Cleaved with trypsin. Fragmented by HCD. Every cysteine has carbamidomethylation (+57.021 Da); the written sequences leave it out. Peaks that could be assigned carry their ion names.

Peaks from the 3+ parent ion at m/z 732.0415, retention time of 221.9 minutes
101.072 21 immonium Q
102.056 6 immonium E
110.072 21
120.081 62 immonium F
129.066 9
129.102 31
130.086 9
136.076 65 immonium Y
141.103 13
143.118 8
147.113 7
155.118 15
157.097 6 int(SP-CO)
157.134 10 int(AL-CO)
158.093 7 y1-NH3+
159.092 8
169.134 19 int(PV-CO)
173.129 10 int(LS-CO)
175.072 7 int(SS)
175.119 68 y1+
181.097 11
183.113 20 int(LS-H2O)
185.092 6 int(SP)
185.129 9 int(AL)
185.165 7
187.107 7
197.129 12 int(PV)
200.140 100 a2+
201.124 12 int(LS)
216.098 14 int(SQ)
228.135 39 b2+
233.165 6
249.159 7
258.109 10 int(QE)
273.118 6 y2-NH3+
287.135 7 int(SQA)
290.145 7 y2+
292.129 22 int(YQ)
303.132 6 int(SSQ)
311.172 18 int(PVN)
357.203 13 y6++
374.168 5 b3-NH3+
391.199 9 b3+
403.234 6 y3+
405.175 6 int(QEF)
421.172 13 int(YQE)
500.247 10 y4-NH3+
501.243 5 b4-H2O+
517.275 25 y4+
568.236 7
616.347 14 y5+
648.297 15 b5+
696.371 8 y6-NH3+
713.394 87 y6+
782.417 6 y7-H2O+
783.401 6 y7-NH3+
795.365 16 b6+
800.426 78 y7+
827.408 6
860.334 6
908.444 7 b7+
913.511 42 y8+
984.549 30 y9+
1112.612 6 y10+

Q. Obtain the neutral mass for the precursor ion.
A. The m/z less the proton mass (1.00728), all multiplied by 3, is 2193.103 Da.

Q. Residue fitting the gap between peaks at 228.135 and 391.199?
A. A residue mass of 163.063, that of tyrosine (Y), matches the observed gap of 163.064.

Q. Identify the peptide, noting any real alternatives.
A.
1) NIYQEFLSSQALSPVNIDR (0.99)